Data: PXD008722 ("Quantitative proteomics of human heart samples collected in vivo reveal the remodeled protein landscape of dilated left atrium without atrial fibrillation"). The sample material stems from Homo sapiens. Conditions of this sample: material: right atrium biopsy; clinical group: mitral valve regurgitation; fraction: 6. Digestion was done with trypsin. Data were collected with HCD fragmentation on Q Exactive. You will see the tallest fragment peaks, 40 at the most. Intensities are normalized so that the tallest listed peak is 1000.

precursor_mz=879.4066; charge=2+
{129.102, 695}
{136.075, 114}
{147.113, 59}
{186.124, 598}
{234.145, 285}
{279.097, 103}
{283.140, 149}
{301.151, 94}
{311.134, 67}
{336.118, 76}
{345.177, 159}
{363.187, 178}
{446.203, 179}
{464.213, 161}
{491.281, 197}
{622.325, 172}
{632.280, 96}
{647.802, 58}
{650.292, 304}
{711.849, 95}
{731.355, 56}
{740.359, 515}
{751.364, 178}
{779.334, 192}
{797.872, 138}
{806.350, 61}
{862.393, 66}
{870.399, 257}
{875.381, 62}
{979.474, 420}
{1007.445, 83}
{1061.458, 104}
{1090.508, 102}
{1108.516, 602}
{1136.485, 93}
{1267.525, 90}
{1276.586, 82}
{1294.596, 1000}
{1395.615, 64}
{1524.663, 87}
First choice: YDGKWEVEEMKESK 99%
Calculated mass: 1756.7978 Da
Error: +0.5 ppm
Backbone bonds with an ion: 12 of 13
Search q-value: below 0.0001
Neutral mass: 1756.799 Da
Ion assignments: 1294.596 -> y10, 129.102 -> y1-H2O, 1108.516 -> y9, 186.124 -> internal GK, 740.359 -> y12(2+), 979.474 -> y8, 650.292 -> b5, 234.145 -> y2, 870.399 -> precursor-H2O(2+), 491.281 -> y4, 779.334 -> b6, 446.203 -> b4-H2O, 751.364 -> y6, 363.187 -> y3, 622.325 -> y5, 464.213 -> b4, 345.177 -> y3-H2O, 797.872 -> y13(2+), 136.075 -> Y immonium, 279.097 -> b2, 1090.508 -> y9-H2O, 632.280 -> b5-H2O, 711.849 -> y11(2+), 301.151 -> internal DGK, 1136.485 -> b9, 1267.525 -> b10, 1524.663 -> b12, 1007.445 -> b8, 1276.586 -> y10-H2O, 336.118 -> b3, 862.393 -> y7-H2O, 1395.615 -> b11, 806.350 -> b13(2+), 147.113 -> y1, 647.802 -> y10(2+), 731.355 -> y12-H2O(2+)